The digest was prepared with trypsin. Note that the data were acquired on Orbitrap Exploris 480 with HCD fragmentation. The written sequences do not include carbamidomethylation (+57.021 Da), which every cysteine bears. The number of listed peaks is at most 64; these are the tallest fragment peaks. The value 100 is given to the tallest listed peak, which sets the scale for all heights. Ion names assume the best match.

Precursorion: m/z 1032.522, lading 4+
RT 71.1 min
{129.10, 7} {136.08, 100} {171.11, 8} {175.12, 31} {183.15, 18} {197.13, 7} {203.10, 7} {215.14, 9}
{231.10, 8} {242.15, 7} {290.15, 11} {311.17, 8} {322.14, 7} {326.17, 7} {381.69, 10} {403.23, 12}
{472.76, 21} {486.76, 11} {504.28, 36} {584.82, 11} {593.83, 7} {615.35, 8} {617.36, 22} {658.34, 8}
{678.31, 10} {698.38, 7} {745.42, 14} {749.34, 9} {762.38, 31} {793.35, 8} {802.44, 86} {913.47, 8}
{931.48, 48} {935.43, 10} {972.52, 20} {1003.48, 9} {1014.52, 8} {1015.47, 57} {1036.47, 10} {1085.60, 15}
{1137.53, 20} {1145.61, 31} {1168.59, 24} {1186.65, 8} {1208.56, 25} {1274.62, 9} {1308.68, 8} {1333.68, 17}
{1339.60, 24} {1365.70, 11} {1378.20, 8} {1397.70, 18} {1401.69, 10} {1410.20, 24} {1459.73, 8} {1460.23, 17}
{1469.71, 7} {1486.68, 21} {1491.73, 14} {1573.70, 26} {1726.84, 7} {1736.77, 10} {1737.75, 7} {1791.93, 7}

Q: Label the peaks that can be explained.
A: 136.08 Imm-Y; 175.12 y1; 197.13 int. IT-H2O; 203.10 int. TE-CO; 215.14 int. IT; 231.10 int. TE; 242.15 int. QI; 290.15 y2; 322.14 int. TGY; 326.17 int. IPD; 381.69 b7++; 403.23 y3; 486.76 b9++; 504.28 y4; 584.82 b11-H2O++; 593.83 b11++; 615.35 b6; 617.36 y5; 658.34 b12-H2O++; 698.38 b7-CH4SO; 745.42 y6; 762.38 b7; 802.44 y7; 913.47 y8-H2O; 931.48 y8; 972.52 b9; 1014.52 y9-H2O; 1085.60 b10; 1145.61 y10; 1168.59 b21++; 1186.65 b11; 1274.62 b23++; 1308.68 y11; 1333.68 b12; 1365.70 y12; 1397.70 y25++; 1401.69 b26-NH3++; 1410.20 b26++; 1491.73 b27++

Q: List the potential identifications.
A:
- KGSITQM[Oxidation]PILTM[Oxidation]PNDDITHPIPDLTGYITEGQITLDR (confidence 99%)

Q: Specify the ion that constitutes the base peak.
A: m/z 136.08 = Imm-Y; the immonium ion of tyrosine.

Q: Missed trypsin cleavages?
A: 1, C-terminal to K1.